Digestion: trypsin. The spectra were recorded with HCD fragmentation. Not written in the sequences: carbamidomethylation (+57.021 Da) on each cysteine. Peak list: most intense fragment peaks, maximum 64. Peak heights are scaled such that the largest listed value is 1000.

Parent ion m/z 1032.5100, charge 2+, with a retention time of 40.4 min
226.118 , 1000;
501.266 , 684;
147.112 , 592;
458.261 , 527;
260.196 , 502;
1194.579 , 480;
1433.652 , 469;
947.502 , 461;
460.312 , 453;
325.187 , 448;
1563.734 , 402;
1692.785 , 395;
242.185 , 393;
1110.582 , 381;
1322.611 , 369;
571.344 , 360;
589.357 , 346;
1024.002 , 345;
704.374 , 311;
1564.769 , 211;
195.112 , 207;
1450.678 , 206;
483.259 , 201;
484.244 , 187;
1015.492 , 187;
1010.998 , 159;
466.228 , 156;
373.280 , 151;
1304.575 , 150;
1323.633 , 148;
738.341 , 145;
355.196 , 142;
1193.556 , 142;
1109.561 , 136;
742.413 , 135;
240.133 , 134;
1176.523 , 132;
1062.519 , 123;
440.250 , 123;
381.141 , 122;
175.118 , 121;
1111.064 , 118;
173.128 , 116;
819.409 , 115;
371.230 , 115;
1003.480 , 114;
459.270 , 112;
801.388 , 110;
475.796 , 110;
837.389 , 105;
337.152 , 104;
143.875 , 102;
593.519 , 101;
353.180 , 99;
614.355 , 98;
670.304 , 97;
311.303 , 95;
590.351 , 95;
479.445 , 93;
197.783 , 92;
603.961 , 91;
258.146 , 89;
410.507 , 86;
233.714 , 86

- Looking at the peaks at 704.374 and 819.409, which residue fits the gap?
  Peak-to-peak difference 115.035; matches aspartate (D), residue mass 115.027.

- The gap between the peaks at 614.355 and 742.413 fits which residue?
  The distance between the peaks is 128.058, which fits the residue mass of glutamine (Q), 128.059.

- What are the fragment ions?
  - y1, 147.112
- y2, 260.196
- y3, 373.280
- y4, 460.312
- y5, 589.357
- y6, 704.374
- y7, 819.409
- y8, 947.502
- y9, 1062.519
- y10, 1193.556
- y11, 1322.611
- y12, 1450.678
- y13, 1563.734
- y14, 1692.785
- b4, 501.266
- b5, 614.355
- b6, 742.413
- b12(2+), 738.341
- y2-H2O, 242.185
- y5-H2O, 571.344
- y7-H2O, 801.388
- y10-NH3, 1176.523
- y12-NH3, 1433.652
- b2-H2O, 226.118
- b3-NH3, 355.196
- b4-H2O, 483.259
- b4-NH3, 484.244
- precursor-NH3(2+), 1024.002
- internal KE-H2O, 240.133
- internal KE, 258.146
- internal LKE, 371.230

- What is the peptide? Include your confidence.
  1. (carb)-SLKELQEMDKDDESLIK: 0.99

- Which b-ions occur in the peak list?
  b4, b5, b6 and b12.

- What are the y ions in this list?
  y1, y2, y3, y4, y5, y6, y7, y8, y9, y10, y11, y12, y13 and y14.

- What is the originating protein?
  Rho GDP-dissociation inhibitor 2 (ARHGDIB, P52566), residues 31 to 47.